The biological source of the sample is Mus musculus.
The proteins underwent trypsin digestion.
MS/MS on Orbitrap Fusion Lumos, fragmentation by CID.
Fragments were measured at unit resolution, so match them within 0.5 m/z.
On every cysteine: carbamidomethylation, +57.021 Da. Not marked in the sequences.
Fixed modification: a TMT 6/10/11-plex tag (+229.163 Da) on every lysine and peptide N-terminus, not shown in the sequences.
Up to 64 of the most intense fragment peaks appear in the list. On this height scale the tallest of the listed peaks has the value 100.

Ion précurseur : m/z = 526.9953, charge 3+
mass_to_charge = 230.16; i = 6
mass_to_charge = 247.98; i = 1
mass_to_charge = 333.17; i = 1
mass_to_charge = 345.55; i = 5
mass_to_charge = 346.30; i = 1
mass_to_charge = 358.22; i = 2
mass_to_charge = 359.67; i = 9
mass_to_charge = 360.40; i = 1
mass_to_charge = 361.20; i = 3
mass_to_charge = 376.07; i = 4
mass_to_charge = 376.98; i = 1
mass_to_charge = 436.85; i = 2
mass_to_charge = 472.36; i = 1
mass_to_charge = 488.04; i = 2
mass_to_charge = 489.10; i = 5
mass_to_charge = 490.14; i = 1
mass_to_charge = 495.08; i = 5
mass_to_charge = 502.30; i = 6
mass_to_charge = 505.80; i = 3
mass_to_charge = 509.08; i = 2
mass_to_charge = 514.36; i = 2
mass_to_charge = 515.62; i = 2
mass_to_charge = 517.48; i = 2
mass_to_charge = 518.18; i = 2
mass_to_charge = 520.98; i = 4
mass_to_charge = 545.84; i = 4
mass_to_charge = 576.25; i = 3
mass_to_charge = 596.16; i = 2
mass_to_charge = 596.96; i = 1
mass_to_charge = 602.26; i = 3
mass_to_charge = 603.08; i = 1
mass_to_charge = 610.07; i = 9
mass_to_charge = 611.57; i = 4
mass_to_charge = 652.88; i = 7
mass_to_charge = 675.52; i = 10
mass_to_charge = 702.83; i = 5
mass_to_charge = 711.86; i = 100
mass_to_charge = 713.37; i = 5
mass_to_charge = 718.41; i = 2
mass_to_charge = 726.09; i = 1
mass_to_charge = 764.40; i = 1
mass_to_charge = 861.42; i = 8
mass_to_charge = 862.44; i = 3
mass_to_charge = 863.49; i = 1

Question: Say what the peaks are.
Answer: 376.07 y1; 489.10 y2; 576.25 y3; 861.42 y6; 610.07 y7²⁺; 361.20 b1; 359.67 b2²⁺; 502.30 b5²⁺; 545.84 b6²⁺; 602.26 b7²⁺; 358.22 y1-H2O; 520.98 prec-H2O³⁺; 376.98 y1 M+1; 490.14 y2 M+1; 862.44 y6 M+1

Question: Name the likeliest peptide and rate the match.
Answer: MKPGMSLK, almost certain

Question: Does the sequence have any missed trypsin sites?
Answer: None present.

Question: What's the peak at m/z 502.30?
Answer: You are looking at b5²⁺ at m/z 502.30, which corresponds to the first 5 residues (MKPGM), charge 2+.

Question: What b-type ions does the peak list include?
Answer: b1, b2, b5, b6 and b7.

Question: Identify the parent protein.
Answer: Galectin-2 (Lgals2, Q9CQW5), residues 12 to 19.